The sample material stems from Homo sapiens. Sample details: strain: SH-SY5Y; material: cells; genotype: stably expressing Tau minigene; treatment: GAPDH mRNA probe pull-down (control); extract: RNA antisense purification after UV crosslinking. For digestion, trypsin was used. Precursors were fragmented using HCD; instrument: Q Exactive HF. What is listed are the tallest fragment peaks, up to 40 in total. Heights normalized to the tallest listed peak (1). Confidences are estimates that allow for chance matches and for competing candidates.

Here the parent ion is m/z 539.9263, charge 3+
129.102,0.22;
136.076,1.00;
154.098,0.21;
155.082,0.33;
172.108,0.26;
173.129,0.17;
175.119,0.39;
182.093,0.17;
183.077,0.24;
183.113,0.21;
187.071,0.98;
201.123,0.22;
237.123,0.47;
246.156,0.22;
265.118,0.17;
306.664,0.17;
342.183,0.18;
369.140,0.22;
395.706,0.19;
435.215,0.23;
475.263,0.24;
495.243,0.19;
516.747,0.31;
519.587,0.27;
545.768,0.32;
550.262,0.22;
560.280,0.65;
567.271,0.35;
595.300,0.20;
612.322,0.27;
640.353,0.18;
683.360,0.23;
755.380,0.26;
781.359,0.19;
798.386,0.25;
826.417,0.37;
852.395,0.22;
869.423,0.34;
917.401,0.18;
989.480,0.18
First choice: QAGEVTYADAHK(carb)ER (prob. 90%)
Chemical formula: C67H104N22O25
Bonds covered: 8 of 13
Protein match: Serine/arginine-rich splicing factor 6 (SRSF6, Q13247)
Residues: 132-145
Matched peaks:
136.076  immonium Y
172.108  a2
173.129  internal VT-CO
175.119  y1
182.093  b2-H2O
183.077  b2-NH3
183.113  internal VT-H2O
187.071  internal GE
201.123  internal VT
237.123  internal TY-CO
265.118  internal TY
306.664  y4^2
342.183  y5^2
369.140  b4-NH3
435.215  y7^2
475.263  y3
516.747  y8^2
567.271  y9^2
595.300  y4-NH3
612.322  y4
683.360  y5
781.359  y6-NH3
798.386  y6
852.395  y7-NH3
869.423  y7
917.401  b9-H2O